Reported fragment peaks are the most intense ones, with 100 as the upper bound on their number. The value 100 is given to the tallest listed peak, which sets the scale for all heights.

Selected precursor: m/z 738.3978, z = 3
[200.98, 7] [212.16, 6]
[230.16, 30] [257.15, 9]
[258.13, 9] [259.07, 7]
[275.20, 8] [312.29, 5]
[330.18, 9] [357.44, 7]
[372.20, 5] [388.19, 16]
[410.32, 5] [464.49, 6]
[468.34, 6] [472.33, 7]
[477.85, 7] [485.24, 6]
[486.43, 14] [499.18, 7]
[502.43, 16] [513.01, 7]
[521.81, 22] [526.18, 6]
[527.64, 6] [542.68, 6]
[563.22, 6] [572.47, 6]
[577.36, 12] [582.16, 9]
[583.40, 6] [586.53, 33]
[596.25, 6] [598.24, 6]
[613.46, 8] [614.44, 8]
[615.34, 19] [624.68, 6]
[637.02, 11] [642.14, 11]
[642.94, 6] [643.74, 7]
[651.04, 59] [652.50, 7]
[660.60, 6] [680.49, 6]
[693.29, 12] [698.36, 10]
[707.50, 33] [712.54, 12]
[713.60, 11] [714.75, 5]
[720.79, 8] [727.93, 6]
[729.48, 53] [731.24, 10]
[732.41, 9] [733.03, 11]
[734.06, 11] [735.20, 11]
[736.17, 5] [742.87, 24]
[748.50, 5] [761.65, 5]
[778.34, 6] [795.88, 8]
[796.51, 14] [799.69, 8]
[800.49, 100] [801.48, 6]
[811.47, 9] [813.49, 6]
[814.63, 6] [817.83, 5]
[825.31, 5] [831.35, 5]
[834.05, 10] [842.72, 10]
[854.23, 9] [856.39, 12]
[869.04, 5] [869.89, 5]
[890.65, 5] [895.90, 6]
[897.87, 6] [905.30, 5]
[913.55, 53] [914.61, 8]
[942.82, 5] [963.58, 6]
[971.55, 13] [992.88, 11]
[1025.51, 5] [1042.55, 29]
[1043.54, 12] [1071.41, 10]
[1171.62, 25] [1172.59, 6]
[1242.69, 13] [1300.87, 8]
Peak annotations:
275.20 y(2) +QK
388.19 y(3) +L
502.43 y(4) +N
615.34 y(5) +L
729.48 y(6) +N
800.49 y(7) +A
913.55 y(8) +L
1242.69 y(11) +AEE
992.88 y(17)^2
230.16 b(2) +TQ
614.44 b(5) +KKQ
971.55 b(8) +VEE
651.04 b(11)^2 +AEE
707.50 b(12)^2 +L
742.87 b(13)^2 +A
856.39 b(15)^2 +NL
257.15 y(2)-H2O
258.13 y(2)-NH3
212.16 b(2)-H2O
468.34 b(4)-H2O
698.36 b(12)-H2O^2
330.18 a(3)
486.43 b(8)^2 or b(4)
521.81 b(9)^2 or y(9)^2
577.36 b(10)-H2O^2 or y(10)-H2O^2
586.53 y(10)^2 or b(10)^2
1042.55 b(9) or y(9)
1171.62 y(10) or b(10)
801.48 y(7) M+1
914.61 y(8) M+1
Peptide call: TQKKQVEEAEELANLNLQK, probability 0.99
Modifications: none
Chemical formula: C94H161N27O34
Calculated monoisotopic mass: 2212.1699 Da
Backbone bonds with an ion: 10 of 18
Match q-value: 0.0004
Protein: Myosin-4 (unc-54, P02566)
Residues: 1886-1904
Neutral mass: 2212.172 Da

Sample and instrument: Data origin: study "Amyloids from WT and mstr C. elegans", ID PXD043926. This one is from Caenorhabditis elegans. The study profiles the amyloid proteome of Caenorhabditis elegans, comparing wild-type (N2) worms with an mstr strain. Amyloids were enriched from young adult worms and analysed by bottom-up proteomics. Sample details: strain: N2; genotype: wild type; material: whole worms; time: young adult; extract: amyloid enrichment (water-recovered, NaCl-precipitated insoluble fraction). Proteolysis: trypsin. Spectra were recorded on Orbitrap Fusion Lumos using HCD fragmentation. The fragment scans are low resolution (about ±0.5 m/z).